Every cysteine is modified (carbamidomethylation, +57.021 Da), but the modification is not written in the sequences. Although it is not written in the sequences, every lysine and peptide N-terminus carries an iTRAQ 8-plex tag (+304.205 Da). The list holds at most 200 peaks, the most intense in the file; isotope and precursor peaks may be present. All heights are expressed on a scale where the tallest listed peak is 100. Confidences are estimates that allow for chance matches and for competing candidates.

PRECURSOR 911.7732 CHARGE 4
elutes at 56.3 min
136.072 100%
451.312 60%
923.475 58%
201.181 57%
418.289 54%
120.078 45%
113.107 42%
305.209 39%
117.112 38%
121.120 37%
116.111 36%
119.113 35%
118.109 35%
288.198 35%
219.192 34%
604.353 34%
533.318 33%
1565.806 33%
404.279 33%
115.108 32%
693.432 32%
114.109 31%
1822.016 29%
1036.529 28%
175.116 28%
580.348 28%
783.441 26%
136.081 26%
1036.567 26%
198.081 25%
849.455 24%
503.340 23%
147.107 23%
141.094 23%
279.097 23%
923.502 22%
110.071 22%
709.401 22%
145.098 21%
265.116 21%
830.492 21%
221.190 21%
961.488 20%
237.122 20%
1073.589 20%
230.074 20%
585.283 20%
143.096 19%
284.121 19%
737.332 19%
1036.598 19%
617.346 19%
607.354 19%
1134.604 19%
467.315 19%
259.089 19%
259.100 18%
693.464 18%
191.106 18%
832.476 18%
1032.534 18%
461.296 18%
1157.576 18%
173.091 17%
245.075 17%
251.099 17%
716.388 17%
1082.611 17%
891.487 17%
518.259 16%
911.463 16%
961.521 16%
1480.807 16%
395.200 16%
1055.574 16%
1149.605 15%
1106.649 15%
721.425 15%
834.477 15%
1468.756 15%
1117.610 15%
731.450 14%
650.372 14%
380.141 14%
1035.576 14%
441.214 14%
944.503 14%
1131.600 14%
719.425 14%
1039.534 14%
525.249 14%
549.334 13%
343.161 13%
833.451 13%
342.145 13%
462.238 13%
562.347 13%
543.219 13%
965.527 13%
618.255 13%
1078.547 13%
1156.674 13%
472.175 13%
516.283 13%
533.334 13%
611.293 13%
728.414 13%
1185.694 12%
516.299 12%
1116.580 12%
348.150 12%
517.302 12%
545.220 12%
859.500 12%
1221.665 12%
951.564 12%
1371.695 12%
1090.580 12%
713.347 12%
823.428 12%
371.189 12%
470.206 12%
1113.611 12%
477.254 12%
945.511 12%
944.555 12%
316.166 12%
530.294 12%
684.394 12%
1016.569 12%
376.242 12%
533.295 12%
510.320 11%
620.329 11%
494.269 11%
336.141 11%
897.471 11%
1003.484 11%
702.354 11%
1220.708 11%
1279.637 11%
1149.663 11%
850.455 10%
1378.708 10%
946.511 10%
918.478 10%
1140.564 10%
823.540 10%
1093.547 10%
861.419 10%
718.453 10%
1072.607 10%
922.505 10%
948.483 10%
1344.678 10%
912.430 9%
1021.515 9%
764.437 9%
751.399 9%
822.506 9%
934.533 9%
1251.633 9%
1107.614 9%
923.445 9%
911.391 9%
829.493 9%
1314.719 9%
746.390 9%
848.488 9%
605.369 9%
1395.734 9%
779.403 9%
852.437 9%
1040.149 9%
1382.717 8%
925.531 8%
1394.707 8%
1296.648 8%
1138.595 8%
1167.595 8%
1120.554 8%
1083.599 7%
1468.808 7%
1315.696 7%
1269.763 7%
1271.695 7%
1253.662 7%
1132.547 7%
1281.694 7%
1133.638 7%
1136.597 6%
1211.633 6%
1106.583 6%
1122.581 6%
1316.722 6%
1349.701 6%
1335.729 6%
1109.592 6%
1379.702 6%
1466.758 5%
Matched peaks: 175.116 = y1 +R; 518.259 = y5; 617.346 = y6 +V; 716.388 = y7 +V; 829.493 = y8 +I; 944.503 = y9 +D; 1371.695 = y14; 1468.756 = y15 +P; 1565.806 = y16 +P; 832.476 = y22+++; 404.279 = b1 +V; 503.340 = b2 +V; 650.372 = b3 +M[Oxidation]; 721.425 = b4 +A; 923.475 = b6 +SD; 1036.567 = b7 +L; 1296.648 = y13-H2O; 1269.763 = b10-CH4SO; 1156.674 = b17-H2O++; 305.209 = intact tag; 113.107 = tag reporter; 114.109 = tag reporter; 115.108 = tag reporter; 116.111 = tag reporter; 117.112 = tag reporter; 118.109 = tag reporter; 119.113 = tag reporter; 121.120 = tag reporter; 945.511 = y9 13C; 946.511 = y9 13C2
Proposed sequence: VVM[Oxidation]ASDLLALTVLKPPGELGADIVVGSAQR 90%
Backbone bonds with an ion: 16 of 29
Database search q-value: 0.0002
Protein's organism: Arachis hypogaea
Residues the ladder does not order: S5-D6, A9-K14, G17-A21, G26-Q29

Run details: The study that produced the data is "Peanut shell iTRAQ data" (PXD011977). Species sampled: Arachis hypogaea. Experimental condition: run type: fraction series; material: shell; extract: high-pH reversed-phase peptide fraction; itraq channels: mixed treatment conditions. Proteolysis: trypsin. MS/MS acquired on TripleTOF 5600.